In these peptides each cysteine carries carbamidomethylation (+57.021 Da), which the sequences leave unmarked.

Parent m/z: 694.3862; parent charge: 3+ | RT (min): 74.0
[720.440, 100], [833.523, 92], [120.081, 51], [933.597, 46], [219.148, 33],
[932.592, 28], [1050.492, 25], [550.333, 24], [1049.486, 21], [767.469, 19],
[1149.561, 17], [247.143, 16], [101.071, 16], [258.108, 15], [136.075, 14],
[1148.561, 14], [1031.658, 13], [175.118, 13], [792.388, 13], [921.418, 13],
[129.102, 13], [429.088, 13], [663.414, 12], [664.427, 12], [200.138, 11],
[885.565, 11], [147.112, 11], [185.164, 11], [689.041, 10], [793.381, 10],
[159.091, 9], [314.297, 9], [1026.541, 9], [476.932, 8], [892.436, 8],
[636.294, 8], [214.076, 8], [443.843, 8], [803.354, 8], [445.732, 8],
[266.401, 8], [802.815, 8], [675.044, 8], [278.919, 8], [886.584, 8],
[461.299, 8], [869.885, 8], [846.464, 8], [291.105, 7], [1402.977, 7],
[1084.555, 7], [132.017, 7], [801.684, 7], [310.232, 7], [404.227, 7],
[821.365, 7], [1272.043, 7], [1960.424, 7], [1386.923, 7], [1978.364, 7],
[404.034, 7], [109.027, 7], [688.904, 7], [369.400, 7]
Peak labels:
y1: 175.118
y4: 550.333
y5: 663.414
y6: 720.440
y7: 833.523
y8: 932.592
y9: 1031.658
b2: 247.143
b6: 636.294
b8: 792.388
b10: 1049.486
b11: 1148.561
a2: 219.148
internal EQ: 258.108
imm. Q: 101.071
imm. F: 120.081
imm. Y: 136.075
y8 isotope: 933.597
b10 isotope: 1050.492
b11 isotope: 1149.561
Putative peptide: VFSSSQGVEQVVLGLYIVR via the M+1 peak
Assignment confidence: good, 90%
Chemical formula: C95H154N24O28; Monoisotopic mass: 2079.1364 Da; Cleavages seen: 10 of 18; From protein: U6 snRNA-associated Sm-like protein LSm8 (LSM8, O95777); Protein positions: 45-63; Protein's organism: Homo sapiens; Order not fixed by the main ion series: V1-F2, S3-Q6, G7-V8, E9-Q10, Y16-V18

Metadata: The biological source of the sample is Homo sapiens. Conditions of this sample: clinical group: histologically normal; time: fetal; material: heart; extract: SDS-PAGE gel protein fractionation; method: gel fractionation, LTQ Orbitrap Velos; fraction: 25. Enzymatic digestion was performed using trypsin. Fragmented using HCD.